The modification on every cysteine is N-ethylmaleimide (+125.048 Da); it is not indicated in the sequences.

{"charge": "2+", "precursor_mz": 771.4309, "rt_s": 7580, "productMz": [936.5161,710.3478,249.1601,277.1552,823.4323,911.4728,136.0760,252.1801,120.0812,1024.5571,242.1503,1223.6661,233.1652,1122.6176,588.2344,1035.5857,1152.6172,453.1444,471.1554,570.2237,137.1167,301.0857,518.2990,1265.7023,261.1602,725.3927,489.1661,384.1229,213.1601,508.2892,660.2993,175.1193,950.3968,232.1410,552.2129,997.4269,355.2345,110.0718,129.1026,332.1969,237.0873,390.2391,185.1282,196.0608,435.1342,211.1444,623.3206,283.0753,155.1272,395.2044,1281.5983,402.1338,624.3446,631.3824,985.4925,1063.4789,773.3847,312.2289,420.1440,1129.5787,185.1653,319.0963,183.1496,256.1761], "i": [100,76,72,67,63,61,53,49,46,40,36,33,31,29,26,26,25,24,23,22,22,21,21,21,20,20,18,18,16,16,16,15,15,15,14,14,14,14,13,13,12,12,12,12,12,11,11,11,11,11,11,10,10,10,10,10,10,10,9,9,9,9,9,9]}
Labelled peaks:
* 155.1272 = y1 +K[Label:13C(6)15N(2)]
* 252.1801 = y2 +P
* 624.3446 = y6
* 725.3927 = y7 +T
* 911.4728 = y8 +W
* 1024.5571 = y9 +I
* 1152.6172 = y10 +Q
* 1265.7023 = y11 +I
* 277.1552 = b2 +YI
* 390.2391 = b3 +I
* 518.2990 = b4 +Q
* 631.3824 = b5 +I
* 137.1167 = y1-18
* 249.1601 = a2
* 355.2345 = int(IIQ)
* 136.0760 = immonium Y
Leading candidate: YIIQIWTTGVDPK[Label:13C(6)15N(2)]
Assignment confidence: secure, 99%
Alternatives: none
Theoretical neutral mass: 1540.8381 Da
Intensity explained: 34%
Precursor neutral mass: 1540.847 Da

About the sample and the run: Sample source (organism): Drosophila melanogaster. Recorded for this sample: strain: S2R+; material: cells; silac mix: Hakai knockdown (heavy) vs lacZ control knockdown (light), forward. Digestion enzyme: trypsin. Fragmentation: HCD; instrument: Q Exactive Plus.